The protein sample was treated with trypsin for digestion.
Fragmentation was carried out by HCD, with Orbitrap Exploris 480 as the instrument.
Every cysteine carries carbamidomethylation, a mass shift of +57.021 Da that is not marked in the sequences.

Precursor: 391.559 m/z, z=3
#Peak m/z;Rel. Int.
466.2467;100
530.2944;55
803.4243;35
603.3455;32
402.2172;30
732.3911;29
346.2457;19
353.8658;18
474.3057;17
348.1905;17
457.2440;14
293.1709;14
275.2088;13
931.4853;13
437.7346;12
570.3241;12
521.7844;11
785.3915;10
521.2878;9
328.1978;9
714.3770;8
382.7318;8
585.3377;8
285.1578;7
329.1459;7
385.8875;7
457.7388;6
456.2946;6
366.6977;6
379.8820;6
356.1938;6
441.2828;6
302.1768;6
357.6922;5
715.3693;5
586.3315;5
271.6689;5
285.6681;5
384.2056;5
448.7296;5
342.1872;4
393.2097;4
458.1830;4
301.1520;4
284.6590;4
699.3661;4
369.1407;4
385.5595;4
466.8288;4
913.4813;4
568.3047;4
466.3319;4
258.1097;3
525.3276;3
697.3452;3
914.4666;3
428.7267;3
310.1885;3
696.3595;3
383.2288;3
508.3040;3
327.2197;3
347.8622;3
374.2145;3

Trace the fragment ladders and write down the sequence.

Neutral precursor mass: 1171.655 Da, from m/z 391.559 at charge 3+.

y ladder, read from the C-terminal end, beginning with water plus a proton (19.018):
y2 275.2088: +256.1910 = perhaps K + K
y3 346.2457: +71.0369 = A
y4 474.3057: +128.0600 = Q
y5 603.3455: +129.0398 = E
y6 732.3911: +129.0456 = E
y7 803.4243: +71.0332 = A
y? 931.4853: +128.0610 = a gap that fits Q, or A + G (order open)
From the final y ion to the whole peptide (MH+): 241.18 = a gap that fits K + L/I (order open)

Series: b; read from: N-terminus; start: a proton (1.007):
b? 441.2828: +440.2755 = an unread stretch
b? 570.3241: +129.0413 = E
b? 699.3661: +129.0420 = E

From these steps alone: [241.18 Da][128.0610 Da]AEEQA[256.1910 Da].

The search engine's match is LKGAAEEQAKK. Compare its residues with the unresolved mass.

Gap 241.18 -> LK (241.179)
Gap 128.0610 -> GA (128.059)
Gap 256.1910 -> KK (256.190)
Calculated mass 1171.656 Da; observed 1171.655 Da.

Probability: 99%
Annotation: internal EQ 258.1097 | y2 275.2088 | b6++ 285.6681 | y5-H2O++ 293.1709 | y5++ 302.1768 | internal QAK 328.1978 | internal EQA 329.1459 | y3 346.2457 | y10+++ 353.8658 | y6-H2O++ 357.6922 | y6++ 366.6977 | prec-H2O+++ 385.5595 | prec-NH3+++ 385.8875 | y7-H2O++ 393.2097 | y7++ 402.2172 | y8-H2O++ 428.7267 | y8++ 437.7346 | b5 441.2828 | y4-H2O 456.2946 | y9-H2O++ 457.2440 | y9-NH3++ 457.7388 | y9++ 466.2467 | y4 474.3057 | y10-H2O++ 521.2878 | y10-NH3++ 521.7844 | y10++ 530.2944 | b6 570.3241 | y5-H2O 585.3377 | y5 603.3455 | b7 699.3661 | y6-H2O 714.3770 | y6-NH3 715.3693 | y6 732.3911 | y7 803.4243 | y9-H2O 913.4813 | y9-NH3 914.4666 | y9 931.4853